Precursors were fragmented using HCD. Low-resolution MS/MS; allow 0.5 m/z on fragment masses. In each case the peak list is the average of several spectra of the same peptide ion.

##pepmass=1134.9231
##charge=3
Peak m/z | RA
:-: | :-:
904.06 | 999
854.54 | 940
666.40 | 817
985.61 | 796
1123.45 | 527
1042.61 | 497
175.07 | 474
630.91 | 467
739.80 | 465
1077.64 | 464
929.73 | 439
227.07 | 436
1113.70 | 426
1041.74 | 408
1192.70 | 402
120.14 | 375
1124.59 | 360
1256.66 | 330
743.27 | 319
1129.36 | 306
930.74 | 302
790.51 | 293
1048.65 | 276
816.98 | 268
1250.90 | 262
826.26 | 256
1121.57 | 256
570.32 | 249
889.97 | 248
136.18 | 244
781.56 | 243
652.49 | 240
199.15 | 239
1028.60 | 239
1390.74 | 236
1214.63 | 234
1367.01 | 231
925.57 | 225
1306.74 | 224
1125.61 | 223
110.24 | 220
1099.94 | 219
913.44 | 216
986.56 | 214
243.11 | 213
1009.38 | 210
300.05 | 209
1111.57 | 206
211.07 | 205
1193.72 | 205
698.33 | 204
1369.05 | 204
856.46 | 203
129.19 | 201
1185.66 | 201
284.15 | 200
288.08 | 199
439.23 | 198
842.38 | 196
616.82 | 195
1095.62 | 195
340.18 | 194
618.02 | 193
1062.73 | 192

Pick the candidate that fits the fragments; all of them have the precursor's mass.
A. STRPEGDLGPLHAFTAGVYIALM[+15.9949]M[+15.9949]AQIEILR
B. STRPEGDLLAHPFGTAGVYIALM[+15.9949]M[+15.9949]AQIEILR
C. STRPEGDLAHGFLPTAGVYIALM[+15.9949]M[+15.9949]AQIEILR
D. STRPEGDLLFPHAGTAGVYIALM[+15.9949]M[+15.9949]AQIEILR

Selected: A, STRPEGDLGPLHAFTAGVYIALM[+15.9949]M[+15.9949]AQIEILR. Matched b and y ions by option: 17 for A, 14 for B, 14 for C and 14 for D.

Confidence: near certain
Fragment annotation: 110.24 imm. H, 120.14 imm. F, 136.18 imm. Y, 175.07 y1, 288.08 y2, 630.91 b12(2+), 666.40 b13(2+), 739.80 b14(2+), 743.27 b7, 781.56 b15-18(2+), 790.51 b15(2+), 816.98 b16-18(2+), 826.26 b16(2+), 842.38 y7, 854.54 b17(2+), 856.46 b8, 904.06 b18(2+), 913.44 b9, 985.61 b19(2+), 1041.74 b20(2+), 1077.64 b21(2+), 1095.62 a11, 1123.45 b11, 1124.59 b11 isotope